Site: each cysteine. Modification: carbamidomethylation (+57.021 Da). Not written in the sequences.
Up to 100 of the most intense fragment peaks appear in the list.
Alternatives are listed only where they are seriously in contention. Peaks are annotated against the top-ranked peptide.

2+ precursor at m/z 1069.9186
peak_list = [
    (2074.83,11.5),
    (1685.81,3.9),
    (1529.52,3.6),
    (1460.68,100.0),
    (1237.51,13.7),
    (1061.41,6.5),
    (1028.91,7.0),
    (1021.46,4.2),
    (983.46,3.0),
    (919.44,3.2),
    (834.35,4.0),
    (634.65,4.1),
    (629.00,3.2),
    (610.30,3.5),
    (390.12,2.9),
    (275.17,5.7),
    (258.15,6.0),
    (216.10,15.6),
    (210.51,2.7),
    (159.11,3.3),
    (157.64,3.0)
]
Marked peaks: 258.15: y2-NH3, 275.17: y2, 390.12: b3-H2O, 610.30: y5, 1061.41: precursor-NH3++, 1237.51: y10, 1529.52: b12
Shortlist:
- EYDM(+15.99)FAEHTCNDFGMQK | weak
Precursor neutral mass: 2137.823 Da

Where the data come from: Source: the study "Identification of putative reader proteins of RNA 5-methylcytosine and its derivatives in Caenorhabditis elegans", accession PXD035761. Sample species: Caenorhabditis elegans. Proteolysis: trypsin. Instrument of acquisition: Q Exactive. The peak lists were processed by MaxQuant, which moves fragments of known charge to their 1+ m/z.